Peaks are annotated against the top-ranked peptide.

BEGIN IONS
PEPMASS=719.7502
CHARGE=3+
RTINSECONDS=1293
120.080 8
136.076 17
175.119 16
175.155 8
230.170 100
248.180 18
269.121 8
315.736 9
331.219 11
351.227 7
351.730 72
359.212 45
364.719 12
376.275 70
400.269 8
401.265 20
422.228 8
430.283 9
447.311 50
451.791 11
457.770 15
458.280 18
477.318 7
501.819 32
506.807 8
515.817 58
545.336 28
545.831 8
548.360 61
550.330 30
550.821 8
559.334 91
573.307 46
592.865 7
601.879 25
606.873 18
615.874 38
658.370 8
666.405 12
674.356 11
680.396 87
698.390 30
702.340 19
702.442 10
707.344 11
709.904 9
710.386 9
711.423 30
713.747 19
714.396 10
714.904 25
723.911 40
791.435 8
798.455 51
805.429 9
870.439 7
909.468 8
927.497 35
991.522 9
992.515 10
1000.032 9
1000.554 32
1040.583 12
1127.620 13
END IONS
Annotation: 376.28 is y1+ +K[TMT6plex], 447.31 is y2+ +A, 548.36 is y3+ +T, 711.42 is y4+ +Y, 798.46 is y5+ +S, 927.50 is y6+ +E, 1040.58 is y7+ +L, 1127.62 is y8+ +S, 351.73 is b2++ +[TMT6plex]-K[TMT6plex]D, 401.27 is b3++ +V, 451.79 is b4++ +T, 515.82 is b5++ +Q, 559.33 is b6++ +S, 615.87 is b7++ +L, 680.40 is b8++ +E, 723.91 is b9++ +S, 430.28 is y2-NH3+, 550.33 is b6-H2O++, 550.82 is b6-NH3++, 606.87 is b7-H2O++, 714.90 is b9-H2O++, 713.75 is precursor-H2O+++, 136.08 is imm(Y), 230.17 is tag ion
Plausible peptides:
* [TMT6plex]-K[TMT6plex]DVTQSLESYTAK[TMT6plex]: 0.99
Mods: a TMT 6/10/11-plex tag on the N-terminus, a TMT 6/10/11-plex tag on K1 and a TMT 6/10/11-plex tag on K13
Molecular formula: C87[13C]12H164N19[15N]3O30
Mass error: -0.4 ppm
Matched intensity: 63%
Bonds covered: 11 of 12
From protein: Trafficking protein particle complex subunit 9 (TRAPPC9, A0A8V0XVF4)
Species: Gallus gallus
Observed mass: 2156.229 Da
Stretches of unproven order: K1-D2

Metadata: The sample under study is from Gallus gallus. Experimental condition: strain: specific-pathogen-free chicken; material: bursa of Fabricius; fraction: 5. Digestion: trypsin. Acquired on Q Exactive Plus with HCD.